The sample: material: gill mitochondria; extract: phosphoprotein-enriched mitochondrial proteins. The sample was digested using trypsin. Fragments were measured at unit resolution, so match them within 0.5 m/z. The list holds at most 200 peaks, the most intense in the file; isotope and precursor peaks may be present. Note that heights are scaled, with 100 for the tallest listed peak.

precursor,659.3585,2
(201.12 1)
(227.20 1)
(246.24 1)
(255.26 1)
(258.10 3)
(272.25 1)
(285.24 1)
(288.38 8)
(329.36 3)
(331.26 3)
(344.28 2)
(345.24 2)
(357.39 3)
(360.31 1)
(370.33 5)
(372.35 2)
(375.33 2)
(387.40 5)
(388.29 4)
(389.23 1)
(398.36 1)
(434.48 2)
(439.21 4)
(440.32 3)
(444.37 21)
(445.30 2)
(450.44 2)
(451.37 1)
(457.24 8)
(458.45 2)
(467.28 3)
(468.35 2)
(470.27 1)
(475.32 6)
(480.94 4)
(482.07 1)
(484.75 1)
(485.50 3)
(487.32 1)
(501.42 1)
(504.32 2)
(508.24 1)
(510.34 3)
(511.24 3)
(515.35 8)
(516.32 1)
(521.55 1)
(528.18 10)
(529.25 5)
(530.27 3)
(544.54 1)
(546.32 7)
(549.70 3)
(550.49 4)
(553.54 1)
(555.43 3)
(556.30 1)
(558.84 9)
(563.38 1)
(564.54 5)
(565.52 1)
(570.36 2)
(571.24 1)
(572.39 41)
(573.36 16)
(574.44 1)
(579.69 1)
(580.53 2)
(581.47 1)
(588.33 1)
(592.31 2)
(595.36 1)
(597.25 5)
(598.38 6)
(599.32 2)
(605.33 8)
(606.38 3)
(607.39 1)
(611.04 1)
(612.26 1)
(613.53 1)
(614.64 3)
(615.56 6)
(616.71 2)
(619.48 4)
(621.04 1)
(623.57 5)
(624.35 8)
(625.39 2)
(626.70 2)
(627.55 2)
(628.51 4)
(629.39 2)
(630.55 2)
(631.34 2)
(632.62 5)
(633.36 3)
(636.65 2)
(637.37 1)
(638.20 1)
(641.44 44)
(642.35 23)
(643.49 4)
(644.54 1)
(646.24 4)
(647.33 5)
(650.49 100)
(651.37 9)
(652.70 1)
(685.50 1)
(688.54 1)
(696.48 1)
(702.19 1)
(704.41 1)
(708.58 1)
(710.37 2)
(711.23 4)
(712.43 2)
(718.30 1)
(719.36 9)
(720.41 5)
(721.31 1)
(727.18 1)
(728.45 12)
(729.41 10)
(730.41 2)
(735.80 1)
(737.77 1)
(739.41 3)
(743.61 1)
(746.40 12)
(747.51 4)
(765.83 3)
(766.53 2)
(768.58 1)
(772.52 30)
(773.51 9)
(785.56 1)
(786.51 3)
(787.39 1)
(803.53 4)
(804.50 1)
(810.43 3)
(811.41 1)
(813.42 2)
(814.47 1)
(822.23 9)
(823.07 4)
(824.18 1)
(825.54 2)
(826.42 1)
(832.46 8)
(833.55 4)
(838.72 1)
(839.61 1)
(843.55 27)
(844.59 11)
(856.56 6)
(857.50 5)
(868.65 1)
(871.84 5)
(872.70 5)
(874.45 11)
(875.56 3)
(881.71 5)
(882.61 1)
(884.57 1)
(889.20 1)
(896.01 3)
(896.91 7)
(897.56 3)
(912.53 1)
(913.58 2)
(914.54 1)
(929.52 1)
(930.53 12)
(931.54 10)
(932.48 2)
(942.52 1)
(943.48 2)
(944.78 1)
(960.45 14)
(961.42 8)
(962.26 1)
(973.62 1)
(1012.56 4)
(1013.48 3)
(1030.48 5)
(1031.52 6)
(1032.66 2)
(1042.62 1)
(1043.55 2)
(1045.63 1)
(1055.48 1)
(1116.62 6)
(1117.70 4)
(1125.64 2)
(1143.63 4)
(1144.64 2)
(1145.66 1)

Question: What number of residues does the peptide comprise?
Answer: The peptide is 14 residues long.

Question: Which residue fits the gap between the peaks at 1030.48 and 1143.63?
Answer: The separation is 113.15, consistent with leucine or isoleucine (L/I) at residue mass 113.08.

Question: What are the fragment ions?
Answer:
mz,ion
288.38,y2 +LR
387.40,y3 +V
444.37,y4 +G
515.35,y5 +A
572.39,y6 +G
772.52,y8 +LS
843.55,y9 +A
930.53,y10 +S
475.32,b5
546.32,b6 +A
746.40,b8 +LS
803.53,b9 +G
874.45,b10 +A
1030.48,b12 +GV
1143.63,b13 +L
457.24,b5-18
528.18,b6-18
728.45,b8-18
1012.56,b12-18
641.44,b7-18 or y7-18
650.49,parent-18^2+
445.30,y4 iso1
516.32,y5 iso1
747.51,b8 iso1
773.51,y8 iso1
804.50,b9 iso1
844.59,y9 iso1
875.56,b10 iso1
1144.64,b13 iso1

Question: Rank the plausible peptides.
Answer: ATNTSALSGAGVLR (confidence 95%)

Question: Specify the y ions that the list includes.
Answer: y2, y3, y4, y5, y6, y8, y9 and y10.

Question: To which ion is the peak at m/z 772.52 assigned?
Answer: The signal at m/z 772.52 is annotated y8: the last 8 residues (LSGAGVLR), charge 1+.

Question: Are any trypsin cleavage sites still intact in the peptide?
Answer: Missed cleavages: none.